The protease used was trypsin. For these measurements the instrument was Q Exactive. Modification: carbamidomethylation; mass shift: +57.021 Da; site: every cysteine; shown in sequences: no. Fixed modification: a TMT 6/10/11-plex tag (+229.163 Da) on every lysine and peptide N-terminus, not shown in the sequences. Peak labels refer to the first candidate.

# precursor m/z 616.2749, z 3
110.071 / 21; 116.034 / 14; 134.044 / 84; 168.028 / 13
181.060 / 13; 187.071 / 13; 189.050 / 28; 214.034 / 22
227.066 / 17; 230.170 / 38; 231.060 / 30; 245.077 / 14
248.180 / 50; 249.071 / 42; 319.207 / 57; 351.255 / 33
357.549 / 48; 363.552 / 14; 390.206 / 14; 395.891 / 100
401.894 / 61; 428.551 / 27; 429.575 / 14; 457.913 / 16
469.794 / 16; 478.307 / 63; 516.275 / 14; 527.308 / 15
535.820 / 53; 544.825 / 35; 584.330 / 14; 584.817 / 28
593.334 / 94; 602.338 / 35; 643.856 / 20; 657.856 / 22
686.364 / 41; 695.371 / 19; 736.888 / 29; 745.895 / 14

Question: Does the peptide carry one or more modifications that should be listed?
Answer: Yes. On the peptide: phosphorylation on T4.

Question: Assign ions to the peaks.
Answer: y_1 +D = 134.04, y_2 +D = 249.07, b_5++ = 584.82, y_1-H2O = 116.03, y_2-H2O = 231.06, b_4-H3PO4++ = 478.31, b_5-H3PO4++ = 535.82, b_6-H3PO4++ = 593.33, b_7-H3PO4++ = 657.86, b_8-H3PO4++ = 686.36, tag ion = 230.17

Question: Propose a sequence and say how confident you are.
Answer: KRET[Phospho]DDEGEDD (99%)

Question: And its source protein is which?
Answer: Acidic leucine-rich nuclear phosphoprotein 32 family member B (ANP32B, Q92688), residues 241 to 251.